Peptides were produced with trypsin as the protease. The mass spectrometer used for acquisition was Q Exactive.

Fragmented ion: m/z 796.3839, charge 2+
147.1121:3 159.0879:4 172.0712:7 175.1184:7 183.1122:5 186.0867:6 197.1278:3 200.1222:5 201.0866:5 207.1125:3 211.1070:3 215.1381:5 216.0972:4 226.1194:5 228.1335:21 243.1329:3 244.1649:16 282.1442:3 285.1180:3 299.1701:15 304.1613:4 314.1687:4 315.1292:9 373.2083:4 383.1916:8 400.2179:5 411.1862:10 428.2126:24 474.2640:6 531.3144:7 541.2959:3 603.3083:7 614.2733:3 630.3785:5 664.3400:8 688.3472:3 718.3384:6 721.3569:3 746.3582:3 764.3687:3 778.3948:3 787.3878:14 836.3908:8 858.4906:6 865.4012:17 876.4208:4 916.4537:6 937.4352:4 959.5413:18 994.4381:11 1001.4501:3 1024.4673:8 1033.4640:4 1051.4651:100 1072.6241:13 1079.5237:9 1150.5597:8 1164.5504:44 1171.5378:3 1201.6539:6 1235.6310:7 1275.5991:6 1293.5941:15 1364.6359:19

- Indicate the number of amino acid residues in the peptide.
  14 residues long.

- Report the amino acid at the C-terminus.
  Arginine, i.e. R.

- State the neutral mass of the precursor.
  The m/z less the proton mass (1.00728), all multiplied by 2, is 1590.753 Da.

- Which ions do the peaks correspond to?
  175.12 y1, 304.16 y2, 474.26 y4, 603.31 y5, 718.34 y6, 865.40 y7, 994.44 y8, 1051.47 y9, 1164.55 y10, 1293.59 y11, 1364.64 y12, 228.13 b2, 299.17 b3, 428.21 b4, 541.30 b5, 1033.46 y9-H2O, 211.11 b2-NH3, 282.14 b3-NH3, 411.19 b4-NH3, 400.22 a4, 186.09 internal-NA, 201.09 internal-AE, 215.14 internal-EI-CO, 243.13 internal-EI, 314.17 internal-AEI, 315.13 internal-NAE

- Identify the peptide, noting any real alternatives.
  LNAEIGEFDEAVER (0.99)